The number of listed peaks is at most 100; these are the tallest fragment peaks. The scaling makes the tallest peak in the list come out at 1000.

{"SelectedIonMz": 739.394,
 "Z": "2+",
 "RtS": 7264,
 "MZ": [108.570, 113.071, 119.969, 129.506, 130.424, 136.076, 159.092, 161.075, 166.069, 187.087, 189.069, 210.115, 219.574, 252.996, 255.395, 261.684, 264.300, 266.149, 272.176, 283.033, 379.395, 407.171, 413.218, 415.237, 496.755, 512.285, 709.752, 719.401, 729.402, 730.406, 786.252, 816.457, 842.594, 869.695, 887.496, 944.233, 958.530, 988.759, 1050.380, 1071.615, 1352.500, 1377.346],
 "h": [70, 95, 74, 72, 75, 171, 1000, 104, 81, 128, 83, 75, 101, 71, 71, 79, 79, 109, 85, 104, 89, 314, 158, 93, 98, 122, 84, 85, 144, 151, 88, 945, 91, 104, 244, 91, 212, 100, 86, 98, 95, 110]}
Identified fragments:
m/z 136.076: imm. Y
m/z 159.092: imm. W
m/z 266.149: internal-APP
m/z 407.171: b3
m/z 413.218: internal-PPAF
m/z 512.285: internal-PPAFV
m/z 719.401: y7
m/z 816.457: y8
m/z 887.496: y9
m/z 958.530: y10
m/z 1071.615: y11
Proposed sequence: YGWLAAPPAFVSAK
ID confidence: good
Mods: none
Chemical formula: C73H104N16O17
Monoisotopic mass: 1476.7765 Da
Cleavages seen: 5 of 13
Residues whose order the peaks leave open: Y1-W3, P8-K14

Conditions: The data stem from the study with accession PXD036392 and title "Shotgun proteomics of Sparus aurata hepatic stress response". Source species: Sparus aurata. Conditions of this sample: material: liver; trial: hypoxia; time: 48 h. The proteins were cleaved with trypsin. The instrument in this experiment was Q Exactive.